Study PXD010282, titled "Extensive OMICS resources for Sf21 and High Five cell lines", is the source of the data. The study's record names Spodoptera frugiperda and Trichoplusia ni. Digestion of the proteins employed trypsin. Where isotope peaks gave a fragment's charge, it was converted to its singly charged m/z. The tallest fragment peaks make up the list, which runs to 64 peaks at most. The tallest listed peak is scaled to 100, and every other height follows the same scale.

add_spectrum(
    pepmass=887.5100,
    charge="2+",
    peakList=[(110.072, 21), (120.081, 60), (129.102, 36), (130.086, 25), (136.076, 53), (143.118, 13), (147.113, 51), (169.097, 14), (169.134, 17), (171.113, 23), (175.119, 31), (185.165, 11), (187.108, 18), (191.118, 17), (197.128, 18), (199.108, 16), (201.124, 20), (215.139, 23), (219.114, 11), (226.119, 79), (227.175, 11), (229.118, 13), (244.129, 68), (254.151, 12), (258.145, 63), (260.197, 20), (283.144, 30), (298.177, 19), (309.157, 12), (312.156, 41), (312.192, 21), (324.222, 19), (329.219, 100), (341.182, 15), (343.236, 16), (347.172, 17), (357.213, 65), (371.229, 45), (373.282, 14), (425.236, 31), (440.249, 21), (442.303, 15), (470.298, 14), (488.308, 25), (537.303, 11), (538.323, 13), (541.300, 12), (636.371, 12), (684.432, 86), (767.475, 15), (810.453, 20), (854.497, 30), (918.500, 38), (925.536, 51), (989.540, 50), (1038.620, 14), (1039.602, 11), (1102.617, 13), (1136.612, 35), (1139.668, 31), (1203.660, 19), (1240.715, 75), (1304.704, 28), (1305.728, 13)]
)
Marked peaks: a4 (329.219), y6 (684.432), b3-H2O (226.119), y12-CH4SO (1240.715), b3 (244.129), b4 (357.213), int SGL (258.145), y1 (147.113), b10-H2O (925.536), y9 (989.540), int SGLI (371.229), int PVD (312.156), y8 (918.500), y1-H2O (129.102), y11-CH4SO (1139.668), y8-CH4SO (854.497), y12 (1304.704), y4 (488.308), y1-NH3 (130.086), y2 (260.197), y11 (1203.660), b2 (187.108), b8-H2O (767.475), a5 (442.303), b2-H2O (169.097), y10-CH4SO (1038.620), b5 (470.298), y3 (373.282), int PVDII (538.323), y10 (1102.617)
Top candidate: VSGLITTIASM[+15.9949]PVDIIK
Match probability: 0.90
Theoretical neutral mass: 1772.9958 Da; Error: +5.4 ppm; Explained intensity: 63%; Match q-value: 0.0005; Neutral mass: 1773.005 Da; Termini: one end was not made by the enzyme